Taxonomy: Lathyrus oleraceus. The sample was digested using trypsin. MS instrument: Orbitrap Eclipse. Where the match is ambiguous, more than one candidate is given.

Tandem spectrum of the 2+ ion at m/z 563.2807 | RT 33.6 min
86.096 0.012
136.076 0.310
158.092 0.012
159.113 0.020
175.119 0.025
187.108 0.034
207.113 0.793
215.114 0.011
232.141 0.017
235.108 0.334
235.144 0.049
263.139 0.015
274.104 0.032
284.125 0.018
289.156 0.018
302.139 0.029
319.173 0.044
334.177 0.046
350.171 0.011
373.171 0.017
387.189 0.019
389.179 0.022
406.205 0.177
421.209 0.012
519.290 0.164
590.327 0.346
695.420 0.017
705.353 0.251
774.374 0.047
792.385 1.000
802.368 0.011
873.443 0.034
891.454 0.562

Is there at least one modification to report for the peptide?
Modifications to report: none.

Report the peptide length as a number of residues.
Number of residues: 11.

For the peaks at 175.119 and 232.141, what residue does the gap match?
The gap comes to 57.022. The residue that fits is glycine (G), residue mass 57.021.

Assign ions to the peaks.
175.119 (y1 +R), 232.141 (y2 +G), 319.173 (y3 +S), 406.205 (y4 +S), 519.290 (y5 +L), 590.327 (y6 +A), 705.353 (y7 +D), 792.385 (y8 +S), 891.454 (y9 +V), 235.108 (b2 +AY), 334.177 (b3 +V), 421.209 (b4 +S), 158.092 (y1-NH3), 215.114 (y2-NH3), 389.179 (y4-NH3), 774.374 (y8-H2O), 873.443 (y9-H2O), 207.113 (a2), 159.113 (internal VS-CO), 187.108 (internal VS), 235.144 (internal YV-CO), 263.139 (internal YV), 274.104 (internal SDA), 350.171 (internal YVS), 373.171 (internal VSDA), 387.189 (internal SDAL), 86.096 (immonium L/I), 136.076 (immonium Y)

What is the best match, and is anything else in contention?
AYVSDALSSGR (confidence 0.99)

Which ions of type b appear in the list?
b2, b3 and b4.

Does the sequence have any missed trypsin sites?
No.